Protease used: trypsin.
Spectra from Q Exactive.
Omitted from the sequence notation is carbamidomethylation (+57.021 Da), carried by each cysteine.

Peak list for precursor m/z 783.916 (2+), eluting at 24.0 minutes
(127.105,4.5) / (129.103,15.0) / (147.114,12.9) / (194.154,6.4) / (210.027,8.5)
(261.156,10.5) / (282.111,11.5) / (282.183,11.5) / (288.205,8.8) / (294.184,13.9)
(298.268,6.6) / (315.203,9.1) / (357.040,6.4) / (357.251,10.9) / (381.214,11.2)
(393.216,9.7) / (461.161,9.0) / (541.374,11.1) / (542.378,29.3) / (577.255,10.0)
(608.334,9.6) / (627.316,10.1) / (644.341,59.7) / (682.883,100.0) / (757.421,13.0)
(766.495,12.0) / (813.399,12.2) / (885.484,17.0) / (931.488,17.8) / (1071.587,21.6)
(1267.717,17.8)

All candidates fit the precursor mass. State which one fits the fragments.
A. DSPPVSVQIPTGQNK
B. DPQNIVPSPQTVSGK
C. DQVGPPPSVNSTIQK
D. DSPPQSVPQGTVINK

A, sequence DSPPVSVQIPTGQNK. Looking at matched b and y ions, we get 8 for A, 1 for B, 1 for C and 4 for D.

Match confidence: very strong
Fragment assignments:
- 682.883: y13²⁺
- 644.341: y6
- 1071.587: y10
- 1267.717: y12
- 885.484: y8
- 129.103: y1-H2O
- 294.184: int. PPV
- 757.421: y7
- 147.114: y1
- 282.111: b3-H2O
- 381.214: int. SPPV
- 261.156: y2
- 627.316: y6-NH3